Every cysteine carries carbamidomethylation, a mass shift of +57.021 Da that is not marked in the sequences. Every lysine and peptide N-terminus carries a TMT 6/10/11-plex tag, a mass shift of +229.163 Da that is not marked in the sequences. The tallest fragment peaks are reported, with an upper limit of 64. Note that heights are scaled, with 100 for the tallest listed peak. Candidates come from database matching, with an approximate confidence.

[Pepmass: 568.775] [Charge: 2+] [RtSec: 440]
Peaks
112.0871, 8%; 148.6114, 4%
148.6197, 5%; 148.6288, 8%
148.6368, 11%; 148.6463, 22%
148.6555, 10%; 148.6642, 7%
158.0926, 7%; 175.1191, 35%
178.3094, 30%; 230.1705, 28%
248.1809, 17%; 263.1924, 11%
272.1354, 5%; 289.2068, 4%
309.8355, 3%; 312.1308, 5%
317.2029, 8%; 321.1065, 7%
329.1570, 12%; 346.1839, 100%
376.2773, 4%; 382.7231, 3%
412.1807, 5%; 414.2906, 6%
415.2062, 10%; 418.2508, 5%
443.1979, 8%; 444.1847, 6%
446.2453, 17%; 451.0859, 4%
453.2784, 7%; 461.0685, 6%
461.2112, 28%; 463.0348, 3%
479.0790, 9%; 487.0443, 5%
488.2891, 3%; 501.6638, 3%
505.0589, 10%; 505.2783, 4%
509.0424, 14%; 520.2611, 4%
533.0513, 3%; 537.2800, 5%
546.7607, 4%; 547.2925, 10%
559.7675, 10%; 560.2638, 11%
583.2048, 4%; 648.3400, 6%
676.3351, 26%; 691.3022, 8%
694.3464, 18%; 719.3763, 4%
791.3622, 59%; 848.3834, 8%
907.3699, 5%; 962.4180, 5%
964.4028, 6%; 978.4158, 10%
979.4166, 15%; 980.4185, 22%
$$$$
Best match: SETEN[Deamidated]GNR
Chance of being right: 0.99
Modifications: deamidation on N5
Formula: C41[13C]4H74N13[15N]O20
Cleavages seen: 7 of 7
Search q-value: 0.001
Residues the ladder does not order: none
What each peak is: 175.1191: y1; 346.1839: y3; 461.2112: y4; 691.3022: y6; 317.2029: b1; 446.2453: b2; 547.2925: b3; 676.3351: b4; 791.3622: b5; 848.3834: b6; 158.0926: y1-NH3; 272.1354: y2-NH3; 329.1570: y3-NH3; 443.1979: y4-H2O; 444.1847: y4-NH3; 289.2068: a1; 418.2508: a2; 648.3400: a4; 559.7675: precursor-H2O++; 560.2638: precursor-NH3++; 112.0871: Imm-R-NH3; 230.1705: intact tag

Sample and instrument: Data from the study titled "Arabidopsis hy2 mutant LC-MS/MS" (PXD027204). Biological source: Arabidopsis thaliana. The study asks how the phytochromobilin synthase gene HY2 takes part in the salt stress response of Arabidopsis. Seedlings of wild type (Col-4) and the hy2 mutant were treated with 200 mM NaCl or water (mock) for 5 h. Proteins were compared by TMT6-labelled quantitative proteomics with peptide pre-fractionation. Sample conditions: strain: Col-4; material: seedlings; genotype: wild type; medium: half-strength Murashige and Skoog, 1% sucrose, agar; fraction: 5. Proteins were cut into peptides with trypsin. MS instrument: Orbitrap Fusion Lumos | fragmentation: HCD.